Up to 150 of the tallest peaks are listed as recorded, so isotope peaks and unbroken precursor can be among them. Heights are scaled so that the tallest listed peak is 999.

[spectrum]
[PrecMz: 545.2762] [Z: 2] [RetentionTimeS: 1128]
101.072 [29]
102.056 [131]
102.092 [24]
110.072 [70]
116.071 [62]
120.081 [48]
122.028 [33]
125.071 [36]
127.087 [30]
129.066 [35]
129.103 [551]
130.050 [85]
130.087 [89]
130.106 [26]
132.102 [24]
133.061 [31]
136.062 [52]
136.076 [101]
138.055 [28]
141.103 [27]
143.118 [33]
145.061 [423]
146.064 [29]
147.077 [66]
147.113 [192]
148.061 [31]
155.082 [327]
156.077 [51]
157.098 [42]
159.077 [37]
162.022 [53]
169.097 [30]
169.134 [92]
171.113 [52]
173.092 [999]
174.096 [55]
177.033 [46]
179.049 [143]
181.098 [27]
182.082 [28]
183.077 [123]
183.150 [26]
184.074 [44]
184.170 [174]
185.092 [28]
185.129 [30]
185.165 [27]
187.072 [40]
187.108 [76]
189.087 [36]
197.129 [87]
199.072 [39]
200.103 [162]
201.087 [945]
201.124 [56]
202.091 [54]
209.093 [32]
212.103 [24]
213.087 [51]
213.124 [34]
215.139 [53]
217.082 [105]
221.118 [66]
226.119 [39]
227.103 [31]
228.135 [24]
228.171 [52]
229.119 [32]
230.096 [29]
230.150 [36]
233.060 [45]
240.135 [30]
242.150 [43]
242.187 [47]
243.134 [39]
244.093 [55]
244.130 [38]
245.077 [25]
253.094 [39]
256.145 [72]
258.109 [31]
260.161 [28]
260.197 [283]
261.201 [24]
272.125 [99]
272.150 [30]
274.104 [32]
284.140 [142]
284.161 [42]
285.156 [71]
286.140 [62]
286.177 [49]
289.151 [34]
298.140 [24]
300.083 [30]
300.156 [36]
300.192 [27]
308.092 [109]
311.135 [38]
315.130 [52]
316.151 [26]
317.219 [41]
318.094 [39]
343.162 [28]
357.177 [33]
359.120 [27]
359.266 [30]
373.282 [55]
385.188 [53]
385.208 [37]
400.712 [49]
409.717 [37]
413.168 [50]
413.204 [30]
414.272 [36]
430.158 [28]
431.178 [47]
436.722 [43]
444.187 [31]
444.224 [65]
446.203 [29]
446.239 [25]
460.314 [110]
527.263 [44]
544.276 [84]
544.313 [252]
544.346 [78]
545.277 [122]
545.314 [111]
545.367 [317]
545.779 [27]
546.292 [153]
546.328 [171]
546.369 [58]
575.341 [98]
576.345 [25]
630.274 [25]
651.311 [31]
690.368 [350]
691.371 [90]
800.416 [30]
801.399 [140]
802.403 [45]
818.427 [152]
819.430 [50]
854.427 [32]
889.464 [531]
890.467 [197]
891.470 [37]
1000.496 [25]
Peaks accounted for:
147.11: y1 +K
260.20: y2 +L
373.28: y3 +I
460.31: y4 +S
575.34: y5 +D
690.37: y6 +D
818.43: y7 +Q
409.72: y7 2+
889.46: y8 +A
201.09: b2 +AE
272.13: b3 +A
129.10: y1-H2O
130.09: y1-NH3
242.19: y2-H2O
800.42: y7-H2O
801.40: y7-NH3
400.71: y7-H2O 2+
436.72: y8-NH3 2+
1000.50: y9-H2O
183.08: b2-H2O
173.09: a2
244.13: a3
545.28: precursor 2+
200.10: internal AQ
201.12: internal SI
244.09: internal QD
298.14: internal DSI-H2O
300.08: internal DDS-H2O
315.13: internal AQD
316.15: internal DSI
318.09: internal DDS
359.12: internal QDD
430.16: internal AQDD
431.18: internal DDSI
101.07: immonium Q
102.06: immonium E
130.11: y1-H2O iso1
174.10: a2 iso1
202.09: b2 iso1
261.20: y2 iso1
545.78: precursor 2+ iso1
576.35: y5 iso1
691.37: y6 iso1
802.40: y7-NH3 iso1
819.43: y7 iso1
890.47: y8 iso1
891.47: y8 iso2
Suggested sequence: AEAQDDSILK - 99%
Chemical formula: C45H76N12O19
Monoisotopic mass: 1088.5350 Da
Matched intensity: 51%
Bond coverage: 8 of 9
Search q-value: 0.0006
From protein: ATP synthase F(0) complex subunit e, mitochondrial (Atp5me, Q06185)
Residues: 62-71

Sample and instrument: Sampled organism(s): Mus musculus. Keep in mind that nobody digested this sample with a protease before measuring it. Fragmentation was carried out by HCD.